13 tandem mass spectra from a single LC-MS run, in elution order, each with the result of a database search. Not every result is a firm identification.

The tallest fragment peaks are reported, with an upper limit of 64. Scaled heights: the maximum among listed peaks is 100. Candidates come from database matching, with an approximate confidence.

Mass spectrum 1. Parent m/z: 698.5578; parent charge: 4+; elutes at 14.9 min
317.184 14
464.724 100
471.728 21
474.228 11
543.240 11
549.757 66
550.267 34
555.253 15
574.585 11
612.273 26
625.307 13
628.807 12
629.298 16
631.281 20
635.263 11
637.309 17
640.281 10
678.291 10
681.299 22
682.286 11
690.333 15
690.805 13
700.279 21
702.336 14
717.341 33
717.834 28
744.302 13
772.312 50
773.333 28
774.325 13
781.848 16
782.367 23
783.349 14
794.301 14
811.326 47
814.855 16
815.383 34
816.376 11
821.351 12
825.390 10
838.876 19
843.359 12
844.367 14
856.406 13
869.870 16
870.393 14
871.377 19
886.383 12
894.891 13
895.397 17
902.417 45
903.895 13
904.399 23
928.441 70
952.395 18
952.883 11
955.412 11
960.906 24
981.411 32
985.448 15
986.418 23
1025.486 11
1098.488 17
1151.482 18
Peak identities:
mz,ion
635.263,y5
902.417,y8 +PGI
637.309,y11(2+) +QTK[Methyl]
717.341,y12(2+) +C[Carbamidomethyl]
781.848,y13(2+) +E
838.876,y14(2+) +N
960.906,y16(2+) +DE
555.253,b5
612.273,b6 +G
772.312,b7 +C[Carbamidomethyl]
871.377,b8 +V
986.418,b9 +D
628.807,y11-NH3(2+)
773.333,y13-NH3(2+)
894.891,y15-NH3(2+)
952.395,y16-NH3(2+)
895.397,y15-NH3(2+) 13C
Top hit: RPDGEGC[Carbamidomethyl]VDENEC[Carbamidomethyl]QTK[Methyl]PGIC[Carbamidomethyl]ENGR - very low, 35%

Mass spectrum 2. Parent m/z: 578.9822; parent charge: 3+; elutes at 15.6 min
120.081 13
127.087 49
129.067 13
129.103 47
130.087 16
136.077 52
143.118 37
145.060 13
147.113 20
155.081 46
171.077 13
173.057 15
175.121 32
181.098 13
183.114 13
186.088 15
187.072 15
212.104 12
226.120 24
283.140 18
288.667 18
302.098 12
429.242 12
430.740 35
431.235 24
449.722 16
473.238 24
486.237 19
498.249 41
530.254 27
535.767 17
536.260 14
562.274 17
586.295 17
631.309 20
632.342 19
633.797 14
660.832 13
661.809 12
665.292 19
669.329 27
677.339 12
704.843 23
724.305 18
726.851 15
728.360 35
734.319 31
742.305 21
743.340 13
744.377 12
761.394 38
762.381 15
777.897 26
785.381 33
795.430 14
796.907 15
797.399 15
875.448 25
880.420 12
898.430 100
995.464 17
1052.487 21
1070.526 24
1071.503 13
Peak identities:
mz,ion
175.121,y1 +R
632.342,y5
761.394,y6 +E
430.740,y7(2+) +V
633.797,y11(2+)
669.329,y12(2+) +A
704.843,y13(2+) +A
796.907,y15(2+) +AL
875.448,b9
744.377,y6-NH3
136.077,imm Y
Top hit: K[Methyl]ALAAAGYDVEK[Methyl]NNSR - high, 85%

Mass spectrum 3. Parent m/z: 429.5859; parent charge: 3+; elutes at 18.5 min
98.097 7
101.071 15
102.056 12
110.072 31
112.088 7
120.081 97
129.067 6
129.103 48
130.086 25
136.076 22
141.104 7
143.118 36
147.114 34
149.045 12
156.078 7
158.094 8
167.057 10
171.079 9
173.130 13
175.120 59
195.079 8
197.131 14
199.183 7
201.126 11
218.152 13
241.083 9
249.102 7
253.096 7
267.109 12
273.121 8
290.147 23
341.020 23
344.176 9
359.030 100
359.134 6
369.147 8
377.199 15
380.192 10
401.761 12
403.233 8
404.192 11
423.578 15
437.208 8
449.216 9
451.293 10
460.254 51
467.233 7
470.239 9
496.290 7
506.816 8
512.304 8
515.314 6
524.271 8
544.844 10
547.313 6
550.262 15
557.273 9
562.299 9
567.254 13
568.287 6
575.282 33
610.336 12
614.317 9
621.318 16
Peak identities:
mz,ion
147.114,y1 +K
218.152,y2 +A
547.313,y5 +ESL
401.761,y7(2+) +K[Methyl]I
451.293,y8(2+) +V
129.103,y1-H2O
130.086,y1-NH3
201.126,y2-NH3
506.816,y9-NH3(2+)
241.083,b2-NH3
369.147,b3-NH3
467.233,b4-H2O
101.071,a1
423.578,parent-H2O(3+)
102.056,imm E
Top hit: QEQVK[Methyl]IESLAK - high, 85%

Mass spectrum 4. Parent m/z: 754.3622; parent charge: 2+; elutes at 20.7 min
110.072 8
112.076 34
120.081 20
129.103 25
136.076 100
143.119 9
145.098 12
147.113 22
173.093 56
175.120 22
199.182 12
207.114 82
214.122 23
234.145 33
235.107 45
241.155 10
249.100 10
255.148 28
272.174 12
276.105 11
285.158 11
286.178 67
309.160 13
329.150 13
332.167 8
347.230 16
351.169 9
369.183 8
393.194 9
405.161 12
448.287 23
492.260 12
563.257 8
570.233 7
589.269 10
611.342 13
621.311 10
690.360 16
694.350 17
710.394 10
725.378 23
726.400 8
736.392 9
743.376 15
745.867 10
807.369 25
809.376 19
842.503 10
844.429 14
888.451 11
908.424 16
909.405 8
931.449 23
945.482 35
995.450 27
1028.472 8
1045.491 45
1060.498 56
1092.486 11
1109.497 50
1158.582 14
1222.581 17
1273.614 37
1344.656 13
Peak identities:
mz,ion
147.113,y1 +K
234.145,y2 +S
347.230,y3 +L
611.342,y5 +YT
725.378,y6 +N
888.451,y7 +Y
945.482,y8 +G
1060.498,y9 +D
1273.614,y11 +GK[Formyl]
1344.656,y12 +A
235.107,b2 +YA
563.257,b5 +GK[Formyl]D
129.103,y1-H2O
207.114,a2
285.158,internal-AGK[Formyl]
136.076,imm Y
Top hit: YAGK[Formyl]DGYNYTLSK - high, 90%

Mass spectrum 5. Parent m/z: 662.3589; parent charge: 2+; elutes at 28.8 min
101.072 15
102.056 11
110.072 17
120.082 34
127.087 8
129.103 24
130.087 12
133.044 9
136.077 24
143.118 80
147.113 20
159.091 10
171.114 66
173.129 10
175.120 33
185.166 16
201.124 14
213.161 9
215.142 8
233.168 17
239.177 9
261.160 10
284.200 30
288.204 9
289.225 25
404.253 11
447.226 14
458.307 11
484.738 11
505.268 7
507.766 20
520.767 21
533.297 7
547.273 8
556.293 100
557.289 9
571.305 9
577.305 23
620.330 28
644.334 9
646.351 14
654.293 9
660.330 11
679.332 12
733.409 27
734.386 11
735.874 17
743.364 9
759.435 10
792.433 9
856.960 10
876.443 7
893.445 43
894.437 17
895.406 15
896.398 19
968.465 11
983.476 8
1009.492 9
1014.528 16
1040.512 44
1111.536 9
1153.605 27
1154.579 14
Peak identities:
mz,ion
147.113,y1 +K
289.225,y2 +K[Methyl]
404.253,y3 +D
533.297,y4 +E
620.330,y5 +S
733.409,y6 +L
893.445,y7 +C[Carbamidomethyl]
447.226,y7(2+)
1040.512,y8 +F
520.767,y8(2+)
1153.605,y9 +L
577.305,y9(2+)
171.114,b2 +AV
284.200,b3 +L
129.103,y1-H2O
130.087,y1-NH3
143.118,a2
173.129,internal-LS-CO
185.166,internal-VL-CO
201.124,internal-LS
213.161,internal-VL
233.168,internal-LF-CO
261.160,internal-LF
102.056,imm E
120.082,imm F
133.044,imm C(cam)
Top hit: AVLFC[Carbamidomethyl]LSEDK[Methyl]K - high, 90%

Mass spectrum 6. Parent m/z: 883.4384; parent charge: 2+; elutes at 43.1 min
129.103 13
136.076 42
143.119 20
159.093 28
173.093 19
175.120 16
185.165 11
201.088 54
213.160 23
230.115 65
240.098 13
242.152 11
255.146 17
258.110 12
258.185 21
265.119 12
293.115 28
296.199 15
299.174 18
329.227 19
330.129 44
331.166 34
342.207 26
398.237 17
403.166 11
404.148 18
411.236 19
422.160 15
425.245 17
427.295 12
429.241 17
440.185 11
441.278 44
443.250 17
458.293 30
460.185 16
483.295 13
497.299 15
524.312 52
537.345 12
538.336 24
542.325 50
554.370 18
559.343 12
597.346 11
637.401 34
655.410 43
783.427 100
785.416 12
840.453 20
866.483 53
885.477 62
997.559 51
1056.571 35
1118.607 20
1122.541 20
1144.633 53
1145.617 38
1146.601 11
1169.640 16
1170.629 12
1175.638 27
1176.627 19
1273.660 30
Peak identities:
mz,ion
258.185,y2 +PK[Methyl]
783.427,y7
997.559,y9 +LT
1144.633,y10 +F
1273.660,y11 +E
201.088,b2 +AE
330.129,b3 +E
143.119,y1-H2O
173.093,a2
404.148,internal-EEY-H2O
422.160,internal-EEY
440.185,internal-YEF
136.076,imm Y
Top hit: AEEYEFLTPVEEAPK[Methyl] - very low, 25% or AEEYEFLTPVE[Methyl]EAPK - very low, 5% or AEEYEFLTPVEE[Methyl]APK - very low, 5%
Too few site-determining ions to place the modification firmly.

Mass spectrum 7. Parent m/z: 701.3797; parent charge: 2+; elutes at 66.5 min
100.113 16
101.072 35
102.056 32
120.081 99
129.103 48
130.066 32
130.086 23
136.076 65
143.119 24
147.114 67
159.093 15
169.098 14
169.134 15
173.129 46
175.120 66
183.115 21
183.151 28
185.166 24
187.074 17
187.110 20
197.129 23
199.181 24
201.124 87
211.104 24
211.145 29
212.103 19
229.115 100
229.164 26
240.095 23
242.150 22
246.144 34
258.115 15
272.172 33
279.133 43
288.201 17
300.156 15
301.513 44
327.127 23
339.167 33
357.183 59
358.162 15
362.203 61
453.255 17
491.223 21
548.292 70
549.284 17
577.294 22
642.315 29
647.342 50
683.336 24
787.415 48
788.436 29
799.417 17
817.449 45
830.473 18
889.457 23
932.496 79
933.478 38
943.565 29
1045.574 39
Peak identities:
mz,ion
147.114,y1 +K
362.203,y4 +GAS
548.292,y5 +W
647.342,y6 +V
817.449,y8 +GL
932.496,y9 +D
1045.574,y10 +L
229.115,b2 +[Formyl]-SI
357.183,b3 +Q
642.315,b6 +LDG
129.103,y1-H2O
130.086,y1-NH3
211.104,b2-H2O
339.167,b3-H2O
201.124,a2
101.072,imm Q
159.093,imm W
Top hit: [Formyl]-SIQLDGLVWGASK - moderate, 75%

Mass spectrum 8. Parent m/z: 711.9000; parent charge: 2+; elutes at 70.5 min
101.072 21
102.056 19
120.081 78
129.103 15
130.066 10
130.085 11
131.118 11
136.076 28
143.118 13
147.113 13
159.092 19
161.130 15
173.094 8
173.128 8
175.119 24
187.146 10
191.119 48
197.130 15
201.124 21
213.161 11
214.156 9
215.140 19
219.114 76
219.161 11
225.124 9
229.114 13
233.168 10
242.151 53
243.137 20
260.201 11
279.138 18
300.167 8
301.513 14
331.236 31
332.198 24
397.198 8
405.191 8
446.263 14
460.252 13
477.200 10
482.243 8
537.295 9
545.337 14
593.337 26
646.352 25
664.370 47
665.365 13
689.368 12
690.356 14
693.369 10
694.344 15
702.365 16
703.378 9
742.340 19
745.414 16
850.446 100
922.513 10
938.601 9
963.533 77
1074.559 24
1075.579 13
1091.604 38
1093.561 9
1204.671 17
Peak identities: no ion series assigned
Top hit: no confident match

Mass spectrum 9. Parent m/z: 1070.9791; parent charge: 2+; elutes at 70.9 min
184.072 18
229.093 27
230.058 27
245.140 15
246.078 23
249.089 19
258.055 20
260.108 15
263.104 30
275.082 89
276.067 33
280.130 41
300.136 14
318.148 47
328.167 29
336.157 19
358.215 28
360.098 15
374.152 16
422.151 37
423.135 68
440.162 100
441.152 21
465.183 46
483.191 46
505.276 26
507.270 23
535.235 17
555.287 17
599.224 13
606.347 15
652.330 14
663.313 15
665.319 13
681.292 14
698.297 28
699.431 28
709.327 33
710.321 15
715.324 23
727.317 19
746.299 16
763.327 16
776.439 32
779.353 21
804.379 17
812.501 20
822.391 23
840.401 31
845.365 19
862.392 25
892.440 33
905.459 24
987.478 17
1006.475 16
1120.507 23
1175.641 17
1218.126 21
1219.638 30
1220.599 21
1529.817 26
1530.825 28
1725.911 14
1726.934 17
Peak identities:
mz,ion
280.130,y2 +NF
440.162,y3 +C[Carbamidomethyl]
336.157,b3 +FST
483.191,b4 +M[Oxidation]
727.317,b6 +PF
840.401,b7 +L
987.478,b8 +F
263.104,y2-NH3
422.151,y3-H2O
423.135,y3-NH3
318.148,b3-H2O
465.183,b4-H2O
663.313,b6-CH4SO
822.391,b7-H2O
358.215,internal-PFL
374.152,internal-NVC[Carbamidomethyl]
535.235,internal-LFC[Carbamidomethyl]N
665.319,internal-PFLFC[Carbamidomethyl]
Top hit: FSTM[Oxidation]PFLFC[Carbamidomethyl]NINNVC[Carbamidomethyl]NF - high, 90%

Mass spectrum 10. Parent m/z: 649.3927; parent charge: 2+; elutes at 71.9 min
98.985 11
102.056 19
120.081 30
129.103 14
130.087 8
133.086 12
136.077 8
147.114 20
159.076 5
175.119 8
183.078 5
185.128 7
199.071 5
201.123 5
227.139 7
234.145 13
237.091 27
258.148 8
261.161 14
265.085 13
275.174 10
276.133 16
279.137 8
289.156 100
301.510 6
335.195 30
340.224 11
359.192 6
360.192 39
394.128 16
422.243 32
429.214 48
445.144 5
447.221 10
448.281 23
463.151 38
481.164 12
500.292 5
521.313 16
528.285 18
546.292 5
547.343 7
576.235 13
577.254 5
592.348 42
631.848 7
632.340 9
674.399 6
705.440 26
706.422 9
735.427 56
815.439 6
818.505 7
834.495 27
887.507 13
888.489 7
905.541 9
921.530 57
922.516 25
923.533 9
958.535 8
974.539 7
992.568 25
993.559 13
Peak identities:
mz,ion
175.119,y1 +R
674.399,y6
887.507,y9 +GGV
958.535,y10 +A
227.139,b2 +[Formyl]-VV
340.224,b3 +L
120.081,imm F
Top hit: [Formyl]-VVLAGGVAPALFR - low, 40%

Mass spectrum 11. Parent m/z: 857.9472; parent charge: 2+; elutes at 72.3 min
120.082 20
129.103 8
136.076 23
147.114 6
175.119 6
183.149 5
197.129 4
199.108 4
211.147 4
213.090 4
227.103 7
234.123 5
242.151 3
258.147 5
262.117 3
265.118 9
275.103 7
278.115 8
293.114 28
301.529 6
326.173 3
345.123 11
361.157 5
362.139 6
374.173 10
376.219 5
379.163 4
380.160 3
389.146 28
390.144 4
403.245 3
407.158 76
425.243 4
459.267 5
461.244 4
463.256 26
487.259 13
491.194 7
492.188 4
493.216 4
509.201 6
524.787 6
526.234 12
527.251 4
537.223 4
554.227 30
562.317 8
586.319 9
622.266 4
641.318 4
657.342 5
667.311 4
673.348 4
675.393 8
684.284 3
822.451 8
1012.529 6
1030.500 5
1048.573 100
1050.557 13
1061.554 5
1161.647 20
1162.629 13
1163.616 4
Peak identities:
mz,ion
147.114,y1 +K
376.219,y3 +TQ
463.256,y4 +S
562.317,y5 +V
675.393,y6 +L
1048.573,y9 +PEF
524.787,y9(2+)
1161.647,y10 +L
293.114,b2 +[Formyl]-TY
407.158,b3 +N
554.227,b4 +F
667.311,b5 +L
129.103,y1-H2O
258.147,y2-NH3
275.103,b2-H2O
389.146,b3-H2O
265.118,a2
379.163,a3
526.234,a4
199.108,internal-PE-CO
227.103,internal-PE
234.123,internal-NF-CO
262.117,internal-NF
278.115,internal-YN
374.173,internal-PEF
487.259,internal-FLPE
120.082,imm F
136.076,imm Y
Top hit: [Formyl]-TYNFLPEFLVSTQK - high, 85%

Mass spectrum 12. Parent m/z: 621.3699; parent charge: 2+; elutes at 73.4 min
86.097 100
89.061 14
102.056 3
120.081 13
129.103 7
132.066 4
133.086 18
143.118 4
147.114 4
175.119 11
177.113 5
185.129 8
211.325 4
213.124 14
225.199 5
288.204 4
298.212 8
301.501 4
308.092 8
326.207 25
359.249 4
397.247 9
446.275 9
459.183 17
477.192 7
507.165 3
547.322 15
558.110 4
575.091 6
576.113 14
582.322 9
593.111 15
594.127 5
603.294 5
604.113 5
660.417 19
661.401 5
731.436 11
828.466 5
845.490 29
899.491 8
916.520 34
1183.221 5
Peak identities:
mz,ion
175.119,y1 +R
288.204,y2 +L
446.275,y4 +SA
547.322,y5 +T
660.417,y6 +L
731.436,y7 +A
845.490,y8 +N
916.520,y9 +A
213.124,b2 +[Formyl]-AL
326.207,b3 +L
397.247,b4 +A
582.322,b6 +NA
828.466,y8-NH3
899.491,y9-NH3
185.129,a2
298.212,a3
86.097,imm L/I
Top hit: [Formyl]-ALLANALTSALR - high, 85%

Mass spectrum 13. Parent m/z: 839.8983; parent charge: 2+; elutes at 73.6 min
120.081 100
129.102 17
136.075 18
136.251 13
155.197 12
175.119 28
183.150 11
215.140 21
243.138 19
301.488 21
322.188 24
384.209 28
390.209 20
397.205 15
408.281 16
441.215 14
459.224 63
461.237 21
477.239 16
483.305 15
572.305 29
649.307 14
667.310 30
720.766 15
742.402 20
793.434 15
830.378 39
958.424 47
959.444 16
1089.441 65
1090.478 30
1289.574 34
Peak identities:
mz,ion
175.119,y1 +R
322.188,y2 +F
667.310,y5 +SEE
830.378,y6 +Y
958.424,y7 +Q
1289.574,y10 +SLM
243.138,b2 +[Formyl]-TL
390.209,b3 +F
477.239,b4 +S
649.307,y5-H2O
459.224,b4-H2O
572.305,b5-H2O
215.140,a2
120.081,imm F
136.075,imm Y
Top hit: [Formyl]-TLFSLMQYSEEFR - high, 90%

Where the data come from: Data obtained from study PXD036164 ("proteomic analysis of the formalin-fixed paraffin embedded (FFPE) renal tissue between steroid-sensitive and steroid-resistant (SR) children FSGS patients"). Material from Homo sapiens was analysed. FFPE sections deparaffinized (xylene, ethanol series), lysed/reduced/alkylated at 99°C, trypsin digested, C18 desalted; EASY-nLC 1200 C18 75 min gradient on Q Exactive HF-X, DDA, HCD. Sample details: material: kidney biopsy, formalin-fixed paraffin-embedded; clinical group: focal segmental glomerulosclerosis (children). Proteins were subjected to digestion with trypsin. Precursors were fragmented using HCD.